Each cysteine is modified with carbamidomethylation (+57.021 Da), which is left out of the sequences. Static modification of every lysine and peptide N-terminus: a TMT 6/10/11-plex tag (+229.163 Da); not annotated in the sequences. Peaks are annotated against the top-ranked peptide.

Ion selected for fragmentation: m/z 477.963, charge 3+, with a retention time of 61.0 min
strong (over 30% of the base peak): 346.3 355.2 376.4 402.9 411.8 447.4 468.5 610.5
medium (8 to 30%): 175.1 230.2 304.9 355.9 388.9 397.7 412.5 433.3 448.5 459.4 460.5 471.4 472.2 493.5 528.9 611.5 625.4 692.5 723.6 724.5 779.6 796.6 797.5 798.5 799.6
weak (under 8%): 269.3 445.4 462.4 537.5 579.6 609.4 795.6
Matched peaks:
376.4	y1
447.4	y2
610.5	y3
723.6	y4
537.5	b3
269.3	b3 2+
304.9	b4 2+
355.2	b5 2+
411.8	b6 2+
493.5	b7 2+
528.9	b8 2+
346.3	b5-H2O 2+
402.9	b6-H2O 2+
472.2	p-H2O 3+
611.5	y3 13C
Possible sequences: {"GIHATIYAK": "99%"}
Mods: only the fixed ones
Matched intensity: 65%
Cleavages seen: 6 of 8
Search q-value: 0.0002
From protein: N-acetyl-gamma-glutamyl-phosphate reductase (argC, Q31NA6)
Position in protein: 246-254

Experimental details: Taxon: Synechococcus elongatus PCC 7942 = FACHB-805. Experimental condition: strain: PCC 7942; time: dusk; extract: insoluble pellet fraction. The peptides come from proteins digested with trypsin. Precursors were fragmented using CID; instrument: Orbitrap Fusion Lumos. Fragment masses are of low resolution, good to about 0.5 m/z.